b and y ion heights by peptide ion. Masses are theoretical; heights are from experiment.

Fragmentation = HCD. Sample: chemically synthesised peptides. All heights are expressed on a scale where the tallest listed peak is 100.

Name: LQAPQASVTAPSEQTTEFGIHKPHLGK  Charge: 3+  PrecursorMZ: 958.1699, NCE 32
147.113(7.79) "y1"
159.113(5.19) "y3^2"
204.134(11.69) "y2"
242.150(97.41) "b2"
313.187(40.26) "b3"
317.218(20.78) "y3"
408.746(5.19) "y7^2"
454.277(11.69) "y4"
551.330(100.00) "y5"
567.333(6.49) "y10^2"
609.336(6.49) "b6"
679.425(19.48) "y6"
732.902(3.90) "y13^2"
796.931(3.90) "y14^2"
816.484(25.98) "y7"
861.452(3.90) "y15^2"
929.568(3.90) "y8"
953.495(96.09) "y17^2"
986.589(20.78) "y9"
989.013(24.67) "y18^2"
1039.537(42.85) "y19^2"
1089.071(16.88) "y20^2"
1132.587(23.38) "y21^2"
1168.106(19.48) "y22^2"
1232.135(5.19) "y23^2"
1262.700(6.49) "y11"
1280.648(19.48) "b13"
1316.180(6.49) "y25^2"
1363.748(10.39) "y12"
1464.796(7.79) "y13"
1592.854(5.19) "y14"
1808.929(2.60) "y16"
1905.982(22.08) "y17"
1977.019(3.90) "y18"

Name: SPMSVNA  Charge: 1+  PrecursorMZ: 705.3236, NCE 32
185.092(59.08) "b2"
204.098(36.35) "y2"
303.166(9.09) "y3"
316.133(71.19) "b3"
390.198(7.57) "y4"
403.165(100.00) "b4"
502.233(18.18) "b5"
616.276(12.12) "b6"
618.292(13.64) "y6"

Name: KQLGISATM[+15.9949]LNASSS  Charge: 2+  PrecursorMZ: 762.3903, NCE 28
193.082(28.00) "y2"
280.114(17.00) "y3"
351.151(9.00) "y4"
370.245(26.00) "b3"
465.194(9.00) "y5"
473.755(7.00) "b9^2"
540.350(74.02) "b5"
587.318(30.00) "b11^2"
622.837(100.00) "b12^2"
627.382(20.00) "b6"
666.353(10.00) "b13^2"
698.420(23.00) "b7"
709.869(13.00) "b14^2"
799.467(18.01) "b8"
946.503(36.01) "b9"
1059.587(23.00) "b10"
1173.630(17.00) "b11"
1244.667(30.00) "b12"

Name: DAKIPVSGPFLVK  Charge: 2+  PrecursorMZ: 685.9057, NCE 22
246.181(1.00) "y2"
315.166(18.01) "b3"
428.250(58.98) "b4"
528.826(1.00) "y10^2"
592.874(5.00) "y11^2"
624.372(1.00) "b6"
628.392(8.00) "y12^2"
660.408(2.00) "y6"
747.440(2.00) "y7"
943.561(100.00) "y9"
1056.645(12.00) "y10"
1224.699(1.00) "b12"

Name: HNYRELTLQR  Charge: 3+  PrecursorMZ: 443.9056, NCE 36
175.119(43.14) "y1"
252.109(17.65) "b2"
303.178(11.77) "y2"
350.662(7.84) "b5^2"
407.204(3.92) "b6^2"
415.172(3.92) "b3"
416.262(19.60) "y3"
457.728(7.84) "b7^2"
458.272(3.92) "y7^2"
514.270(1.96) "b8^2"
517.309(35.30) "y4"
539.804(27.44) "y8^2"
596.825(100.00) "y9^2"
630.393(19.60) "y5"
759.436(23.54) "y6"
914.448(1.96) "b7"

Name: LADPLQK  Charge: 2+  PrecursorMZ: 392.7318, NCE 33
147.113(18.99) "y1"
185.128(21.00) "b2"
243.158(3.00) "y4^2"
275.171(25.00) "y2"
300.155(7.00) "b3"
388.255(13.00) "y3"
397.208(5.00) "b4"
485.308(100.00) "y4"
600.335(16.00) "y5"
671.372(27.00) "y6"

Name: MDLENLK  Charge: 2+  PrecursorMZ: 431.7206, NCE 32
147.113(31.01) "y1"
247.075(37.99) "b2"
260.197(26.00) "y2"
360.159(3.00) "b3"
374.240(39.99) "y3"
503.282(33.01) "y4"
616.366(66.02) "y5"
731.393(100.00) "y6"

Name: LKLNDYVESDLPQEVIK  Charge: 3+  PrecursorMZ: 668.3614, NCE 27
147.113(6.00) "y1"
242.186(4.00) "b2"
260.197(4.00) "y2"
357.213(34.01) "y6^2"
359.265(2.00) "y3"
374.205(1.00) "b6^2"
413.755(5.00) "y7^2"
423.740(2.00) "b7^2"
469.313(1.00) "b4"
488.261(4.00) "b8^2"
488.308(3.00) "y4"
531.777(1.00) "b9^2"
584.340(5.00) "b5"
589.290(9.00) "b10^2"
616.366(4.00) "y5"
713.419(100.00) "y6"
747.404(14.00) "b6"
826.503(9.00) "y7"
846.472(16.00) "b7"
941.530(8.00) "y8"
975.515(7.00) "b8"
1028.562(12.00) "y9"
1062.547(2.00) "b9"
1157.605(6.00) "y10"
1177.573(25.00) "b10"
1290.658(5.00) "b11"